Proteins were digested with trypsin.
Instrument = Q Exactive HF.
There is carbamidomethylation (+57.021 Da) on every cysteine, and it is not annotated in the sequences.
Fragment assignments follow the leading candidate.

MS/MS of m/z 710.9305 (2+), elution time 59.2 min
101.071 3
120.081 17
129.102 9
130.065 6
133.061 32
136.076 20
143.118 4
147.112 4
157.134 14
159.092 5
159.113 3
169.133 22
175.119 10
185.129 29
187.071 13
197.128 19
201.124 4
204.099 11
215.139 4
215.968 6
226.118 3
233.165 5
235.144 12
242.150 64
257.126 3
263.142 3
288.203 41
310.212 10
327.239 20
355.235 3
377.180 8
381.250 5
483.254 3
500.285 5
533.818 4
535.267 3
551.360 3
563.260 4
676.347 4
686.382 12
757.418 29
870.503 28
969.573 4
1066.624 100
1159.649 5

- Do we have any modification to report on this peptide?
  No modifications to list.

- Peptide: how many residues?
  14 residues long.

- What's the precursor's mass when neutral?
  1419.846 Da. Working: subtract the proton mass 1.00728 from the m/z, then multiply by 2.

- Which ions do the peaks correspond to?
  {"y1": 175.12, "y2": 288.20, "y4": 500.29, "y6": 686.38, "y7": 757.42, "y8": 870.50, "y9": 969.57, "y10": 1066.62, "y10^2": 533.82, "b2": 185.13, "b3": 242.15, "b4": 355.24, "b6": 551.36, "y4-17": 483.25, "a2": 157.13, "a4": 327.24, "int. PV-28": 169.13, "int. PV": 197.13, "int. LPV": 310.21, "int. LGLP": 381.25}

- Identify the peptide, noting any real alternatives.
  ALGLPVLASVPDLR
Est. probability: 99%
Competing matches: none found